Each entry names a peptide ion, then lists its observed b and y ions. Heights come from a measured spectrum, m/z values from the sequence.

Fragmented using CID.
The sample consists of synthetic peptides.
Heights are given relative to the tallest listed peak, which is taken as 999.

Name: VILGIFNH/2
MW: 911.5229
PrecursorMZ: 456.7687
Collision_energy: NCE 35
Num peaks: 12
213.160 390 b2+
270.120 20 y2+
326.244 130 b3+
350.692 160 y6++
383.265 60 b4+
407.235 20 y7++
417.188 180 y3+
496.349 110 b5+
530.272 70 y4+
587.294 340 y5+
643.418 10 b6+
700.378 999 y6+

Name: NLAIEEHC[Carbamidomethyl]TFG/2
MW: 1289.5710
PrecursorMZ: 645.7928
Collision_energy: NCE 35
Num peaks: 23
223.108 140 y2+
228.134 20 b2+
299.171 80 b3+
324.155 10 y3+
375.647 20 y6++
412.255 80 b4+
440.169 20 y7++
484.186 50 y4+
496.711 30 y8++
532.229 100 y9++
534.743 150 b9++
541.298 100 b5+
588.771 110 y10++
608.277 999 b10++
621.245 190 y5+
670.341 30 b6+
750.288 100 y6+
807.400 70 b7+
879.330 310 y7+
967.430 30 b8+
992.414 140 y8+
1063.451 60 y9+
1068.478 579 b9+

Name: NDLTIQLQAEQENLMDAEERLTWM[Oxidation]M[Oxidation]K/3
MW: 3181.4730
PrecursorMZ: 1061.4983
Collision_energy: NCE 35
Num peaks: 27
343.161 40 b3+
444.209 50 b4+
557.293 20 b5+
663.813 20 y10++
685.352 40 b6+
721.326 40 y11++
786.846 20 y12++
798.436 70 b7+
843.388 20 y13++
900.410 90 y14++
926.494 40 b8+
964.931 110 y15++
997.496 80 y7+
1028.960 190 y16++
1093.482 290 y17++
1126.538 30 y8+
1129.000 629 y18++
1193.030 679 y19++
1249.572 699 y20++
1254.632 20 b11+
1313.601 999 y21++
1326.618 30 y10+
1370.143 579 y22++
1371.656 170 b23++
1383.675 30 b12+
1420.667 519 y23++
1477.209 50 y24++

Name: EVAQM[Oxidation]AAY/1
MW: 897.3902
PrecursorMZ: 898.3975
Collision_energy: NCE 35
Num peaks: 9
300.155 10 b3+
428.214 20 b4+
471.191 80 y4+
575.249 100 b5+
599.249 110 y5+
646.286 250 b6+
670.286 180 y6+
717.324 999 b7+
769.355 20 y7+

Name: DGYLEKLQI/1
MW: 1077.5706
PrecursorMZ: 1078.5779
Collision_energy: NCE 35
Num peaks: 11
336.119 40 b3+
449.203 50 b4+
501.340 120 y4+
578.246 210 b5+
630.382 80 y5+
706.341 160 b6+
743.466 50 y6+
819.425 999 b7+
906.529 30 y7+
947.483 689 b8+
963.551 340 y8+

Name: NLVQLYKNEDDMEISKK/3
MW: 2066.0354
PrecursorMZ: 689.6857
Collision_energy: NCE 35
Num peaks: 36
228.134 60 b2+
302.687 10 y5++
327.203 90 b3+
362.240 20 y3+
368.207 40 y6++
425.721 30 y7++
455.261 10 b4+
475.324 40 y4+
483.234 30 y8++
487.277 20 b8++
547.755 10 y9++
551.798 20 b9++
568.345 40 b5+
604.366 60 y5+
609.312 20 b10++
666.825 40 b11++
668.824 80 y11++
731.409 40 b6+
732.345 20 b12++
735.407 60 y6+
750.356 160 y12++
796.867 10 b13++
806.898 210 y13++
850.434 60 y7+
853.409 40 b14++
870.927 569 y14++
896.925 10 b15++
920.461 999 y15++
960.972 30 b16++
965.461 30 y8+
973.547 20 b8+
977.004 10 y16++
1102.589 10 b9+
1208.546 20 y10+
1217.616 20 b10+
1332.643 10 b11+

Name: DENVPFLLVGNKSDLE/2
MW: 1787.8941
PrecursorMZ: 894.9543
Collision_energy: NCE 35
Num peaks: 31
261.145 20 y2+
359.120 190 b3+
431.219 40 y8++
458.188 260 b4+
463.203 20 y4+
555.241 20 b5+
591.298 60 y5+
666.364 110 y12++
702.309 30 b6+
705.341 80 y6+
707.372 30 b13++
715.898 60 y13++
762.363 669 y7+
764.886 210 b14++
772.920 110 y14++
815.393 120 b7+
821.428 699 b15++
837.441 50 y15++
861.431 340 y8+
928.477 180 b8+
974.515 230 y9+
1027.546 360 b9+
1084.567 60 b10+
1087.599 100 y10+
1198.610 80 b11+
1234.668 30 y11+
1326.705 40 b12+
1331.721 999 y12+
1413.737 40 b13+
1430.789 30 y13+
1528.764 90 b14+

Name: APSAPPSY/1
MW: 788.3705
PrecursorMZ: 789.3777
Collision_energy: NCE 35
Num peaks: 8
269.113 10 y2+
366.166 70 y3+
424.219 20 b5+
463.219 999 y4+
534.256 60 y5+
608.304 70 b7+
621.288 20 y6+
718.341 30 y7+

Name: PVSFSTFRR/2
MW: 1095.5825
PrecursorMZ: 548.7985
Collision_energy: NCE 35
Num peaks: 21
175.119 422 y1+
197.128 295 b2+
284.160 225 b3+
290.172 14 y4++
331.220 56 y2+
333.688 42 y5++
407.222 155 y6++
431.229 84 b4+
450.738 859 y7++
461.743 113 b8++
478.288 127 y3+
500.272 338 y8++
518.261 267 b5+
579.336 141 y4+
619.309 28 b6+
666.368 225 y5+
766.377 28 b7+
813.437 113 y6+
900.469 338 y7+
922.478 999 b8+
999.537 28 y8+

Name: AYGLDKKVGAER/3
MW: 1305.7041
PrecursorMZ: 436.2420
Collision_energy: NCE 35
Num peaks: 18
175.119 50 y1+
235.108 100 b2+
266.148 30 y5++
292.129 40 b3+
330.195 20 y6++
375.199 20 y3+
388.719 20 b7++
394.243 380 y7++
405.213 30 b4+
451.756 140 y8++
508.298 60 y9++
520.240 90 b5+
531.289 210 y5+
536.809 999 y10++
566.803 20 b11++
618.341 100 y11++
659.383 50 y6+
776.430 30 b7+

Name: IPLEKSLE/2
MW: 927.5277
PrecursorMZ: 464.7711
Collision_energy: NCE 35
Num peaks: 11
148.060 10 y1+
211.144 40 b2+
359.703 20 y6++
391.245 10 b7++
408.229 999 y7++
476.271 10 y4+
605.314 50 y5+
668.398 10 b6+
718.398 120 y6+
781.482 20 b7+
815.451 100 y7+

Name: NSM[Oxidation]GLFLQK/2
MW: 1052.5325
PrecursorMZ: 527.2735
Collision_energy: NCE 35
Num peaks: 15
202.082 70 b2+
275.171 90 y2+
349.118 80 b3+
388.255 170 y3+
406.139 20 b4+
426.736 120 y7++
470.252 320 y8++
519.223 999 b5+
535.324 360 y4+
648.408 80 y5+
666.292 60 b6+
705.429 440 y6+
779.376 50 b7+
852.465 200 y7+
907.434 100 b8+